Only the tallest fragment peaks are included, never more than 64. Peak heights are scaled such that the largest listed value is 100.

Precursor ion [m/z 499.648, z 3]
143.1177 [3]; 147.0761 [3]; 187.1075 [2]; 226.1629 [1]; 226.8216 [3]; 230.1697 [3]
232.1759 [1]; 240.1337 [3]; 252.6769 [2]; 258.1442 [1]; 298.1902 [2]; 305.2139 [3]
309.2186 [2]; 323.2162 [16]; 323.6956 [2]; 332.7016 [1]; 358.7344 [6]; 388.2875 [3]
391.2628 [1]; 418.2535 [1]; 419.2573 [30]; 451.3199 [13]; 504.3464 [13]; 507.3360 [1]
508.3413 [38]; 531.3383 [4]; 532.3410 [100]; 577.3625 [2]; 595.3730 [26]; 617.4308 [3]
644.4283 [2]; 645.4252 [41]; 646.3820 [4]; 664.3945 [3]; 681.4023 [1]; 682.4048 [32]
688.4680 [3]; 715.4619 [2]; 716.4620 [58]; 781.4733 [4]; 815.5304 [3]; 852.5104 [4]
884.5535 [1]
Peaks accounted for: y1+ at 451.3199, y1++ at 226.1629, y2+ at 508.3413, y3+ at 595.3730, y3++ at 298.1902, y4+ at 682.4048, y5+ at 781.4733, y6+ at 852.5104, b1+ at 419.2573, b2+ at 532.3410, b3+ at 645.4252, b4+ at 716.4620, b5+ at 815.5304, y3-H2O+ at 577.3625, y4-H2O+ at 664.3945, y4-H2O++ at 332.7016, b6-H2O+ at 884.5535, a1+ at 391.2628, a2+ at 504.3464, a3+ at 617.4308, a4+ at 688.4680, internal VS at 187.1075, internal AVS-H2O at 240.1337, internal AVS at 258.1442, cleaved tag at 305.2139
Likeliest peptide: [+304.2071]-NIIAVSSGK[+304.2071]
Confidence: secure
Intensity explained: 87%; Cleavages seen: 8 of 8; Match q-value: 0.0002; Measured neutral mass: 1495.922 Da; Order taken from the database: none

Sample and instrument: Digestion of the proteins employed trypsin. Recorded on Orbitrap Fusion Lumos.